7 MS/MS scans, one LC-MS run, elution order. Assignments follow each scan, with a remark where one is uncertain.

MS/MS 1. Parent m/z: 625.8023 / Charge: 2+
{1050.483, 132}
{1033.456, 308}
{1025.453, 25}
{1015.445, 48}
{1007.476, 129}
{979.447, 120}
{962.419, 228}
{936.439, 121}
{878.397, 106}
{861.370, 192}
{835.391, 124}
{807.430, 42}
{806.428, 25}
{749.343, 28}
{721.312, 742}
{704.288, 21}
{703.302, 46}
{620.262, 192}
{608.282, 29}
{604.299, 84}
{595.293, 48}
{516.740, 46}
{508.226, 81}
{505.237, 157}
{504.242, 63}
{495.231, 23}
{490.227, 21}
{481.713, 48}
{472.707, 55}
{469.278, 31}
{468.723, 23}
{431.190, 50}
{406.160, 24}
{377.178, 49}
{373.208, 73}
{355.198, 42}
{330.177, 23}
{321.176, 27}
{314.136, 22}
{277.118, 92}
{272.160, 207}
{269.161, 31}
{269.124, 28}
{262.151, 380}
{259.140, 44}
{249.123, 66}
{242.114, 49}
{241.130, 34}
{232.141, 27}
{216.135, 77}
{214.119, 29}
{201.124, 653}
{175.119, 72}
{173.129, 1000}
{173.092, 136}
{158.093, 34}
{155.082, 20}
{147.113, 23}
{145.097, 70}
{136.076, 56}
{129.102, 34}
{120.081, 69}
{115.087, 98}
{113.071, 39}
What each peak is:
  175.119 y1
  262.151 y2
  377.178 y3
  505.237 y4
  620.262 y5
  721.312 y6
  878.397 y7
  979.447 y8
  490.227 y8++
  1050.483 y9
  201.124 b2
  272.160 b3
  373.208 b4
  495.231 b9++
  158.093 y1-NH3
  703.302 y6-H2O
  704.288 y6-NH3
  861.370 y7-NH3
  431.190 y7-NH3++
  962.419 y8-NH3
  481.713 y8-NH3++
  1033.456 y9-NH3
  516.740 y9-H2O++
  355.198 b4-H2O
  173.129 a2
  145.097 int. AT-CO
  155.082 int. AT-H2O
  173.092 int. AT
  241.130 int. TR(+0.98)-H2O
  259.140 int. TR(+0.98)
  330.177 int. ATR(+0.98)
Best match: SLATR(+0.98)TDQDSR [99%]

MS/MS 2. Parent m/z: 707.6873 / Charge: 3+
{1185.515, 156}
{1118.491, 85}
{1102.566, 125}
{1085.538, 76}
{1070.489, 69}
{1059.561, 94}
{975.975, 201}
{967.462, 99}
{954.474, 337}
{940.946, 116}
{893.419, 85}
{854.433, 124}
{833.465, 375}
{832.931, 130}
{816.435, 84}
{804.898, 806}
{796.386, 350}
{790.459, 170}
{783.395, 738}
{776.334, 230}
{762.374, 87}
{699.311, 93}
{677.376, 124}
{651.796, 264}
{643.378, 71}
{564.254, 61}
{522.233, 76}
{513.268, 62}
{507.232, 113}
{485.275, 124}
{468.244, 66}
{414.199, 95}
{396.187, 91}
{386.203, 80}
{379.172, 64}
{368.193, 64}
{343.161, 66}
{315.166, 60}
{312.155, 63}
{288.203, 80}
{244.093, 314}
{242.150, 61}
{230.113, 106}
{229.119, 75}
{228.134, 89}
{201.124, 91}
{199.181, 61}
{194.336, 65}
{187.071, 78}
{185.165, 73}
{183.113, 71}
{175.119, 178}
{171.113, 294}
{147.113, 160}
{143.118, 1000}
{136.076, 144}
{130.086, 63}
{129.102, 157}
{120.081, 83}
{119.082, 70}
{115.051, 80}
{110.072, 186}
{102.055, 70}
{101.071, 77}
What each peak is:
  175.119 y1
  288.203 y2
  833.465 y6
  1102.566 y9
  804.898 y14++
  854.433 y15++
  975.975 y18++
  171.113 b2
  228.134 b3
  414.199 b5
  513.268 b6
  816.435 y6-NH3
  1085.538 y9-NH3
  796.386 y14-NH3++
  967.462 y18-NH3++
  396.187 b5-H2O
  143.118 a2
  386.203 a5
  485.275 a6
  115.051 int. GG
  187.071 int. GE
  201.124 int. EV-CO
  229.119 int. EV
  244.093 int. GGE
  343.161 int. GGEV
  379.172 int. PGSH
  507.232 int. PGSHQ
  564.254 int. PGSHQG
  101.071 immonium Q
  102.055 immonium E
  110.072 immonium H
  136.076 immonium Y
Best match: GLGGEVPGSHQGPDPYRQ(+0.98)LR [90%]

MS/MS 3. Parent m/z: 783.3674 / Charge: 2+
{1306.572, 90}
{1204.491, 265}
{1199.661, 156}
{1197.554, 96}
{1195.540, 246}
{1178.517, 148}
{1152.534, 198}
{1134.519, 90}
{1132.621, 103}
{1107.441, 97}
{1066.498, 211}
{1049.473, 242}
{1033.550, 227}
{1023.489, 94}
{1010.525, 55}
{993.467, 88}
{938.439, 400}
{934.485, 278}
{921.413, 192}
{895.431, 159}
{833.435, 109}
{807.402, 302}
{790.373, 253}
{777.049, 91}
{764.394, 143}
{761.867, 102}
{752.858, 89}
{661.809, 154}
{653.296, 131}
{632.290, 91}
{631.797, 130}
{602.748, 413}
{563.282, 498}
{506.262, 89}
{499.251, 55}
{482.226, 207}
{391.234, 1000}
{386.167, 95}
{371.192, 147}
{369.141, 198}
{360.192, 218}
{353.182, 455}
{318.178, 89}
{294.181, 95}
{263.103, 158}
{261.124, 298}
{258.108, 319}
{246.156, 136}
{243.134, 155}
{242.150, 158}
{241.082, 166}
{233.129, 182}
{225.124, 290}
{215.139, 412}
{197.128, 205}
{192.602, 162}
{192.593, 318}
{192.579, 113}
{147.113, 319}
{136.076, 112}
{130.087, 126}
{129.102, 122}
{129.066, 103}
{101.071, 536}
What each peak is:
  147.113 y1
  294.181 y2
  391.234 y3
  506.262 y4
  563.282 y5
  807.402 y7
  938.439 y8
  1066.498 y9
  1195.540 y10
  243.134 b2
  371.192 b3
  129.102 y1-H2O
  130.087 y1-NH3
  790.373 y7-NH3
  921.413 y8-NH3
  1049.473 y9-NH3
  1178.517 y10-NH3
  1306.572 y11-NH3
  653.296 y11-H2O++
  225.124 b2-H2O
  353.182 b3-H2O
  482.226 b4-H2O
  215.139 a2
  242.150 int. LQ
  258.108 int. QE
  386.167 int. QEQ
  499.251 int. LQEQ
  101.071 immonium Q
Best match: ELQEQMSR(+0.98)GDPFK [99%]

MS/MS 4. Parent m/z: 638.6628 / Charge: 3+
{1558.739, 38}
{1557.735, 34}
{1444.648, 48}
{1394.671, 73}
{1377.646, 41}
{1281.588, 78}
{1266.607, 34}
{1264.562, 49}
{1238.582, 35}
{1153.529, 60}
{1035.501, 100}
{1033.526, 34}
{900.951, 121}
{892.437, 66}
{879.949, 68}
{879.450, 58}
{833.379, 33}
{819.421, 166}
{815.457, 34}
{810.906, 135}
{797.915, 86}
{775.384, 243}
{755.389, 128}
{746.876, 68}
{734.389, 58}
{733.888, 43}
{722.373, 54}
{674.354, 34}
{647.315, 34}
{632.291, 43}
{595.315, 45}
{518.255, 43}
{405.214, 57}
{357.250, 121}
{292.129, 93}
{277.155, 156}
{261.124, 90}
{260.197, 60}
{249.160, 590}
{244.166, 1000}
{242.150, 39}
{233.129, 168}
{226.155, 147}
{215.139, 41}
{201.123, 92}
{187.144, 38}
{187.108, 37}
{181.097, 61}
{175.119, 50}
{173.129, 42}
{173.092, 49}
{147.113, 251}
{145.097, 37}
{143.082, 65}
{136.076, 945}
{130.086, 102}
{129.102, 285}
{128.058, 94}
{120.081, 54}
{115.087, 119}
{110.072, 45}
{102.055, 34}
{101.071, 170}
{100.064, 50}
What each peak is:
  147.113 y1
  244.166 y2
  357.250 y3
  722.373 y6
  1033.526 y9
  595.315 y10++
  819.421 y13++
  900.951 y14++
  277.155 b2
  1557.735 b12
  129.102 y1-H2O
  130.086 y1-NH3
  226.155 y2-H2O
  810.906 y13-NH3++
  892.437 y14-NH3++
  249.160 a2
  136.076 immonium Y
  1558.739 b12 M+1
Best match: IYQ(+0.98)YRRPVDSYDIPK [55%]; IYQYR(+0.98)RPVDSYDIPK [45%]

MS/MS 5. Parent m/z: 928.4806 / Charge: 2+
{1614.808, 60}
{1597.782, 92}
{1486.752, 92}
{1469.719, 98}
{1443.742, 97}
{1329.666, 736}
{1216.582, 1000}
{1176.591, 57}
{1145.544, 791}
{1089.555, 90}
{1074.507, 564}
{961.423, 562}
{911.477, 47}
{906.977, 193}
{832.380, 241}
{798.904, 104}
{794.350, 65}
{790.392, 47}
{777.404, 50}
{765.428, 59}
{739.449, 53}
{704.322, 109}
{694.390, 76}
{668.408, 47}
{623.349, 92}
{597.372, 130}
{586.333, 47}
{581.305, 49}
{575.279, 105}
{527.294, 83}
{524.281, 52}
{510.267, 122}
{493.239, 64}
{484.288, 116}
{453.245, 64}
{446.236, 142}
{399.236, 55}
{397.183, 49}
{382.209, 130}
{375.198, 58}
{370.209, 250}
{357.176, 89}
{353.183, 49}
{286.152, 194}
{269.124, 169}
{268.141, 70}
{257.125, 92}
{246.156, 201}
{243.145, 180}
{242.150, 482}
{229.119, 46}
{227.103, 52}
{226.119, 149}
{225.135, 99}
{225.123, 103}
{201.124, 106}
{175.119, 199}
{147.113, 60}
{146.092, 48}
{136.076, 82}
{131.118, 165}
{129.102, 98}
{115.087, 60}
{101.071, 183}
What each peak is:
  175.119 y1
  246.156 y2
  375.198 y3
  446.236 y4
  575.279 y5
  704.322 y6
  832.380 y7
  961.423 y8
  1074.507 y9
  1145.544 y10
  1216.582 y11
  1329.666 y12
  1486.752 y13
  1614.808 y14
  242.150 b2
  370.209 b3
  527.294 b4
  1469.719 y13-NH3
  1597.782 y14-NH3
  798.904 y14-H2O++
  225.123 b2-NH3
  353.183 b3-NH3
  510.267 b4-NH3
  623.349 b5-NH3
  694.390 b6-NH3
  765.428 b7-NH3
  257.125 int. QQ
  286.152 int. QR(+0.98)
  399.236 int. QR(+0.98)L
  101.071 immonium Q
Best match: LQQR(+0.98)LAALEQEEAEAR [99%]

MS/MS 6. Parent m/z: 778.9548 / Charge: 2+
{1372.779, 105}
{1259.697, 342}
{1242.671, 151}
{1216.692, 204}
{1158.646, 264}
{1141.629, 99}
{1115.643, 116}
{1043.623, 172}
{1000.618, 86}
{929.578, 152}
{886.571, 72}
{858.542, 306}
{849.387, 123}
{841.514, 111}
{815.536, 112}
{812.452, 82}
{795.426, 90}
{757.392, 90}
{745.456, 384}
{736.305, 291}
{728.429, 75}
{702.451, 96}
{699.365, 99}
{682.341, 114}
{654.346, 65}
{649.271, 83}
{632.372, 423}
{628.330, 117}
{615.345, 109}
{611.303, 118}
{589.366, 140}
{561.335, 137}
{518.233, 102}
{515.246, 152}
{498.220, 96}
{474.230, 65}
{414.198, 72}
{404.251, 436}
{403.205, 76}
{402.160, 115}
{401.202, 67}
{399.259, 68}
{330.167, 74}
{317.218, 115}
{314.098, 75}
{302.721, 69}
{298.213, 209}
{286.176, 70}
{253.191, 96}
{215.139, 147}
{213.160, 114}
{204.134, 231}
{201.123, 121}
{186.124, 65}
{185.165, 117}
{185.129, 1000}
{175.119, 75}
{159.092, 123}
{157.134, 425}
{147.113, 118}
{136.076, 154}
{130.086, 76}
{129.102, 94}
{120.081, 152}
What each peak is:
  147.113 y1
  204.134 y2
  317.218 y3
  404.251 y4
  561.335 y5
  632.372 y6
  745.456 y7
  858.542 y8
  929.578 y9
  1043.623 y10
  1158.646 y11
  1259.697 y12
  1372.779 y13
  185.129 b2
  298.213 b3
  399.259 b4
  628.330 b6
  699.365 b7
  812.452 b8
  129.102 y1-H2O
  130.086 y1-NH3
  186.124 y2-H2O
  615.345 y6-NH3
  728.429 y7-NH3
  841.514 y8-NH3
  1141.629 y11-NH3
  1242.671 y12-NH3
  611.303 b6-NH3
  682.341 b7-NH3
  795.426 b8-NH3
  157.134 a2
  201.123 int. SL
  215.139 int. LT
  286.176 int. ALT
  330.167 int. LTD
  401.202 int. ALTD
  402.160 int. TDNA
  414.198 int. DNAL
Best match: IALTDNALIAR(+0.98)SLGK [99%]

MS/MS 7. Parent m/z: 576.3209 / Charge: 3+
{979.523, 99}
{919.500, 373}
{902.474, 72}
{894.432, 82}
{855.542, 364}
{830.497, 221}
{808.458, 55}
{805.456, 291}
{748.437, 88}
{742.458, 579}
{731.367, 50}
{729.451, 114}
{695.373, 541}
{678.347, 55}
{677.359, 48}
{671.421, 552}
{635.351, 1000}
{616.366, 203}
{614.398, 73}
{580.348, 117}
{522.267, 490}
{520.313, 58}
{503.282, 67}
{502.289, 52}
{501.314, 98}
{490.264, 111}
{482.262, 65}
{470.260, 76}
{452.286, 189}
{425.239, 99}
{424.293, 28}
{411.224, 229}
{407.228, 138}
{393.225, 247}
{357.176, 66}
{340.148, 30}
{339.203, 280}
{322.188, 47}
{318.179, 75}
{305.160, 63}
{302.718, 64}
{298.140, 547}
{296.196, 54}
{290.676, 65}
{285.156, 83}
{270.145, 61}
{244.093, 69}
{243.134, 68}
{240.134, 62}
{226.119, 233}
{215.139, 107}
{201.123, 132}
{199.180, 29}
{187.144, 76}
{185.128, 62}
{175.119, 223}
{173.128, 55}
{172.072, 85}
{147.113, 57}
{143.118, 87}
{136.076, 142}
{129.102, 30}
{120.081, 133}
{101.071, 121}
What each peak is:
  175.119 y1
  322.188 y2
  393.225 y3
  522.267 y4
  635.351 y5
  318.179 y5++
  748.437 y6
  805.456 y7
  919.500 y8
  226.119 b2
  339.203 b3
  452.286 b4
  580.348 b5
  695.373 b6
  808.458 b7
  979.523 b9
  305.160 y2-NH3
  902.474 y8-NH3
  677.359 b6-H2O
  678.347 b6-NH3
  424.293 a4
  172.072 int. NG
  215.139 int. IE-CO
  243.134 int. IE
  244.093 int. QN(+0.98)
  285.156 int. ING
  357.176 int. LQN(+0.98)
  470.260 int. LLQN(+0.98)
  101.071 immonium Q
  120.081 immonium F
Best match: PQLLQN(+0.98)INGIIEAFR [95%]

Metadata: This one is from Homo sapiens. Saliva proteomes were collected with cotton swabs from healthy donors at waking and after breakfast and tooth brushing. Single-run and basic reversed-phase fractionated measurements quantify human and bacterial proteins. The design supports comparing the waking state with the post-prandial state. Sample details: material: saliva; clinical group: healthy; fraction: 1. The peptides result from digestion with trypsin. Method used for fragmentation: HCD.